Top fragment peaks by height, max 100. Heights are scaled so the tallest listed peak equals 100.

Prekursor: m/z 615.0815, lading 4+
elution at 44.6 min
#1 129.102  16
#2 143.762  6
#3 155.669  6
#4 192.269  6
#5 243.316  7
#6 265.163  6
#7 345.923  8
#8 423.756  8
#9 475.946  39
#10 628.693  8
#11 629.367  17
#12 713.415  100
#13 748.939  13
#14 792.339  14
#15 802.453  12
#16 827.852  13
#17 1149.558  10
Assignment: LKGSGASSGDTAPAADKLRELLGSR (prob. 60%) / none of these (prob. 40%)
Neutral mass: 2456.297 Da
Annotation: 475.95 y13+++; 629.37 y11++; 713.42 y13++; 748.94 y14++

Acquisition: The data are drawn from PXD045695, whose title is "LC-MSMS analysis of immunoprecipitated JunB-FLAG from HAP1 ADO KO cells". In terms of species, the sample is from Homo sapiens. The sample: strain: HAP1; material: cells; genotype: ADO knockout, transfected with JUNB-FLAG plasmid; health: chronic myelogenous leukemia derived cell line; treatment: non-targeting control siRNA; dose: 25 nM siRNA; medium: IMDM; extract: JUNB-FLAG immunoprecipitation (Flag-Trap), Arg-C digest. Fragment spectra were generated by HCD and measured on Orbitrap Eclipse.